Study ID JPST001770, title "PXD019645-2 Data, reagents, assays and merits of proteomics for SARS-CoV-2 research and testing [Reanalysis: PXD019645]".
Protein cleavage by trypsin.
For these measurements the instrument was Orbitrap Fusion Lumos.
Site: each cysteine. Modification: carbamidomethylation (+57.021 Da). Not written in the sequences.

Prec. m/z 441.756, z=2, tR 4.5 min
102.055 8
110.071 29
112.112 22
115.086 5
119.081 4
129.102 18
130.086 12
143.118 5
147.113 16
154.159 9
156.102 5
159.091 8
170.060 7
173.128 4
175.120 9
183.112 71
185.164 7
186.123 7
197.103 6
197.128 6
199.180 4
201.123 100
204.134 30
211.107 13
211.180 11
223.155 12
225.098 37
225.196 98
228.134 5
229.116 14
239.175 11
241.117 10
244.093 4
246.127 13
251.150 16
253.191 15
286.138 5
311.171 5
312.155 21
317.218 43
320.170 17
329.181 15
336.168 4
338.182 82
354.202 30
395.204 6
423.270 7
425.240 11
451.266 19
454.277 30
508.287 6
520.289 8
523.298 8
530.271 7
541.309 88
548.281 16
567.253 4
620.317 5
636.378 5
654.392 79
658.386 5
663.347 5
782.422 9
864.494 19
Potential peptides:
- EVISHIGK: secure
Mods: none
Elemental formula: C39H67N11O12
Order not shown by the fragments: E1-V2
Annotation:
147.11,y1
204.13,y2
317.22,y3
454.28,y4
541.31,y5
654.39,y6
229.12,b2
129.10,y1-18
130.09,y1-17
186.12,y2-18
523.30,y5-18
636.38,y6-18
211.11,b2-18
548.28,b5-18
102.06,a1
201.12,a2
197.10,int. SH-28
223.16,int. HI-28
225.10,int. SH
251.15,int. HI
320.17,int. ISH-18
338.18,int. ISH
395.20,int. SHIG
451.27,int. ISHI
110.07,immonium H